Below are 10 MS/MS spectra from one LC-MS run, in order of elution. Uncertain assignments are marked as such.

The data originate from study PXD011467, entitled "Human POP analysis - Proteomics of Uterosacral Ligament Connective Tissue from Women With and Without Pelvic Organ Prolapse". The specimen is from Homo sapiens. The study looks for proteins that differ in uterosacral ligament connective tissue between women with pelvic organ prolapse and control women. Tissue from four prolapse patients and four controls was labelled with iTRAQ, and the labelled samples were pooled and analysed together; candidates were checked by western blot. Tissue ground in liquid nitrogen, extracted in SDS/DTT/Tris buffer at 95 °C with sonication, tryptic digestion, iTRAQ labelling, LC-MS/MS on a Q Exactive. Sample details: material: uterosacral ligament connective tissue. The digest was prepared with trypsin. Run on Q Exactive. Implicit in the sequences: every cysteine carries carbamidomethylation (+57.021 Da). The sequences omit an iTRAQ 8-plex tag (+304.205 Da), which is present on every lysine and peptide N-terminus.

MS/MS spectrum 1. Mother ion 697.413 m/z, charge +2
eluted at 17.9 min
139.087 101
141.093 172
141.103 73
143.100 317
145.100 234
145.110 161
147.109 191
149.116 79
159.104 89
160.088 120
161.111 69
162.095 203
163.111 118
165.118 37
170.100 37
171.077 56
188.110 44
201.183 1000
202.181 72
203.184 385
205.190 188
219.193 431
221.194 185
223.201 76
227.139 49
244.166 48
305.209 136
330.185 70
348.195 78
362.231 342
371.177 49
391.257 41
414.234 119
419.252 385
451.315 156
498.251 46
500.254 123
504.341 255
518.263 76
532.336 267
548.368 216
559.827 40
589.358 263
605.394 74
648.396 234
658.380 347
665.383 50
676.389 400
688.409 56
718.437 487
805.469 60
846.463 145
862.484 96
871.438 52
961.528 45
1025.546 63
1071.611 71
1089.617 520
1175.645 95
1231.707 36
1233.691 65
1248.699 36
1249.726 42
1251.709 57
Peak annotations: 658.38 y6 | 862.48 y8 +GF | 362.23 b1 +G | 419.25 b2 +G | 532.34 b3 +L | 589.36 b4 +G | 391.26 a2 | 504.34 a3 | 688.41 parent-H2O++ | 305.21 cleaved tag
Peptide candidates: {"GGLGFRGGRGR": "25%", "NLPGCPK": "10%", "none of these": "65%"}

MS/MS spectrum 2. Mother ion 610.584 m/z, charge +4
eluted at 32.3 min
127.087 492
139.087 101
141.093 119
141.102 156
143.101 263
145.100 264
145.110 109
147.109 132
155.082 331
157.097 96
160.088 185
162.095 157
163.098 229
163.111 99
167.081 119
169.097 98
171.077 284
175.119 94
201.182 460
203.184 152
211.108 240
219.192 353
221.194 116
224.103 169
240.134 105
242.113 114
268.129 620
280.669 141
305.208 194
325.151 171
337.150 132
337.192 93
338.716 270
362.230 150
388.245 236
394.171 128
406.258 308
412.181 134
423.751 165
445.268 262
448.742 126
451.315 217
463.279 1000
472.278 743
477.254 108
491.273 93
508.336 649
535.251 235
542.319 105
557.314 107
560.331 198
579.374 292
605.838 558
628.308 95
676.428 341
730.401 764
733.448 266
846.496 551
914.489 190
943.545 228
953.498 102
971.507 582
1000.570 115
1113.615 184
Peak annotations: -
Peptide candidates: none found

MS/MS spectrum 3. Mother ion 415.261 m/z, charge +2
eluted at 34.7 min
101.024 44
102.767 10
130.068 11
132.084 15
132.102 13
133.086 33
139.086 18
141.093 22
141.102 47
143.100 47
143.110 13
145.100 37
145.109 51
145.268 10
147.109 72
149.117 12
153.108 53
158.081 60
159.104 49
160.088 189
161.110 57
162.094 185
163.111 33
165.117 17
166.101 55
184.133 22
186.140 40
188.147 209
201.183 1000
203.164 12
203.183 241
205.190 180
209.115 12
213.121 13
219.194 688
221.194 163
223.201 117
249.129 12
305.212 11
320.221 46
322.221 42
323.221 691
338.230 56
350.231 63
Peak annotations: -
Peptide candidates: no reliable match

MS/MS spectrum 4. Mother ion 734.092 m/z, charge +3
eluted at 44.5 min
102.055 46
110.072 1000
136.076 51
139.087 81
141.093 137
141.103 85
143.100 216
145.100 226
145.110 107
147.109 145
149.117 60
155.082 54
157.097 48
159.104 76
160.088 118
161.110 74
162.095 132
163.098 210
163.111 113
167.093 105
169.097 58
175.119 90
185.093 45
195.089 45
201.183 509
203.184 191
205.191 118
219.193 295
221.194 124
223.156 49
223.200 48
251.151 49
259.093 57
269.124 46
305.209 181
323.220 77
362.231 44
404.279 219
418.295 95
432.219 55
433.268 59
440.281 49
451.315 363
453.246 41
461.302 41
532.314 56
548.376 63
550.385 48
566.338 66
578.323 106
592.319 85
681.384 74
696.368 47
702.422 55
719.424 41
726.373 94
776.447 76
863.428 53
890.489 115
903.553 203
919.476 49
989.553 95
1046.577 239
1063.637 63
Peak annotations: -
Peptide candidates: no peptide assigned

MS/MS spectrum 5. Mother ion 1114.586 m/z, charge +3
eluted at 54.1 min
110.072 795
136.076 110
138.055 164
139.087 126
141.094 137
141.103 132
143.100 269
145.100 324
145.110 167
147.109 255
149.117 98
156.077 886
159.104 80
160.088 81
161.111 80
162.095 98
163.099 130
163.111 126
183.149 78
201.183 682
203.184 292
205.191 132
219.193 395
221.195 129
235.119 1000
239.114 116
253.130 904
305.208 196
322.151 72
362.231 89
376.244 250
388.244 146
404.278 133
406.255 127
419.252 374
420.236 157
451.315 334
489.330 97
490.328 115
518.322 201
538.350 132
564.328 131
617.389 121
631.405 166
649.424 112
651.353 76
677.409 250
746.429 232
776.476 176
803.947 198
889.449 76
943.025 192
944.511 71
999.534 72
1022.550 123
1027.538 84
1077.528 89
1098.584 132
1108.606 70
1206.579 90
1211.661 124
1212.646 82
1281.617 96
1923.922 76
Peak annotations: -
Peptide candidates: unassigned

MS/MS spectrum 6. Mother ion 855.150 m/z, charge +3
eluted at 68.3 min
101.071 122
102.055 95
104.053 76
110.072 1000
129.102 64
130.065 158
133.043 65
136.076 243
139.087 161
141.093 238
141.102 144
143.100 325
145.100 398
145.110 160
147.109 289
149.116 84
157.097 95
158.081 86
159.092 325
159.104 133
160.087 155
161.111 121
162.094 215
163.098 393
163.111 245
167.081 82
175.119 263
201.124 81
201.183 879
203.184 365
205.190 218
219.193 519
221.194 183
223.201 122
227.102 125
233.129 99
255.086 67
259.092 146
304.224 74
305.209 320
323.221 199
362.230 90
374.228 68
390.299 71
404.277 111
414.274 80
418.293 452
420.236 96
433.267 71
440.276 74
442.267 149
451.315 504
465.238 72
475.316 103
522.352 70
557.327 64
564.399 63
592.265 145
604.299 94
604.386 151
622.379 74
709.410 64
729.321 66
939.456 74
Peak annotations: -
Peptide candidates: no reliable match

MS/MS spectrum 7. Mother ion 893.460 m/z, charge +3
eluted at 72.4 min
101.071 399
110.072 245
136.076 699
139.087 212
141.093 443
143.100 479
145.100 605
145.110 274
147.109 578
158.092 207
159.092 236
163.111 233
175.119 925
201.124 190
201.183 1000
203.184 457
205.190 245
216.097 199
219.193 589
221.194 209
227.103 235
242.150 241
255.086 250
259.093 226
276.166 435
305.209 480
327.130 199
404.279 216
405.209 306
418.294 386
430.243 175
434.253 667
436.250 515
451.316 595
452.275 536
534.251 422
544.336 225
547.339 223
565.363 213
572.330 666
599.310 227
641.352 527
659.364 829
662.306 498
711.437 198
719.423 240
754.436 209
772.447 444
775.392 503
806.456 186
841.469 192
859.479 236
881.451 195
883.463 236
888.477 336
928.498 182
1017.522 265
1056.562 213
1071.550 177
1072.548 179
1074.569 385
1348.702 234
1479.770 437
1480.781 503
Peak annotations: -
Peptide candidates: no peptide assigned

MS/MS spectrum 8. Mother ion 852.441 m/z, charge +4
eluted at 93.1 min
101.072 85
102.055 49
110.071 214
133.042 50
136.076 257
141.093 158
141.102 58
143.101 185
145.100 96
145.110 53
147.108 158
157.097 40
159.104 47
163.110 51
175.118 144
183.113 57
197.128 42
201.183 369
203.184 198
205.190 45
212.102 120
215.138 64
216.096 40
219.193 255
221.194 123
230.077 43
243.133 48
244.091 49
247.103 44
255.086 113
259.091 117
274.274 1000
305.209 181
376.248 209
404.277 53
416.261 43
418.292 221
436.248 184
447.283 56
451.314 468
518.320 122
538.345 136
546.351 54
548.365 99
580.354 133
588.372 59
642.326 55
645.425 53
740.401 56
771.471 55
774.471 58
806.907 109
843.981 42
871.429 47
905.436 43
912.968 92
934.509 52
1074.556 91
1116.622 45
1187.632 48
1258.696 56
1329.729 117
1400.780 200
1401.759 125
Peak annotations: -
Peptide candidates: unknown

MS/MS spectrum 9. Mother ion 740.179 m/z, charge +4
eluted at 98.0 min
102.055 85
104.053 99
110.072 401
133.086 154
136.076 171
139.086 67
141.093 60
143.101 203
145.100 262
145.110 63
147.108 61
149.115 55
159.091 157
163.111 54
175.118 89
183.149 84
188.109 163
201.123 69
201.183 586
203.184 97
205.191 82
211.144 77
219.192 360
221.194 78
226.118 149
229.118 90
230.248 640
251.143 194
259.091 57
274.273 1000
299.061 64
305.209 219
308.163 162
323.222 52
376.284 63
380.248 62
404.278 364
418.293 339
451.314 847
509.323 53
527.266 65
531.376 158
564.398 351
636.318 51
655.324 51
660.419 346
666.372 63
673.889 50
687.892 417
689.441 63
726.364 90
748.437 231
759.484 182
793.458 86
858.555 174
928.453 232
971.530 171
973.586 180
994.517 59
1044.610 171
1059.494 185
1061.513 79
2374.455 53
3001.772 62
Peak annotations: -
Peptide candidates: not identified
Some peaks fit a peptide that may have been co-isolated: IIEVVDAIMTTAQSHQR, 3+, precursor 739.41. Ions: 175.12 y1 | 527.27 y4 | 655.32 y5 | 660.42 b3 | 726.36 y6 | 858.56 b5 | 928.45 y8 | 973.59 b6 | 1059.49 y9

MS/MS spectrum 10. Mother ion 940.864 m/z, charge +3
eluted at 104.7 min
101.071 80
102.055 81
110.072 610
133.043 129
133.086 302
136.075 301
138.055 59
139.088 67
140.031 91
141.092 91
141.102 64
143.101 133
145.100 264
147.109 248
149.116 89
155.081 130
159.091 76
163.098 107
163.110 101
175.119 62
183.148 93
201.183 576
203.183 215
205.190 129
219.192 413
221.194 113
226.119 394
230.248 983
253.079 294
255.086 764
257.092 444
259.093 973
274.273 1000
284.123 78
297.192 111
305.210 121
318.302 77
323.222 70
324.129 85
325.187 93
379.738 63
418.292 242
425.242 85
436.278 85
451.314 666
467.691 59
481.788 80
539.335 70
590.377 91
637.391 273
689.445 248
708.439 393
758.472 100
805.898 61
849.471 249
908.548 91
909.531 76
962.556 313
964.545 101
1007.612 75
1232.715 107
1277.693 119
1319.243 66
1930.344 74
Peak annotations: -
Peptide candidates: unassigned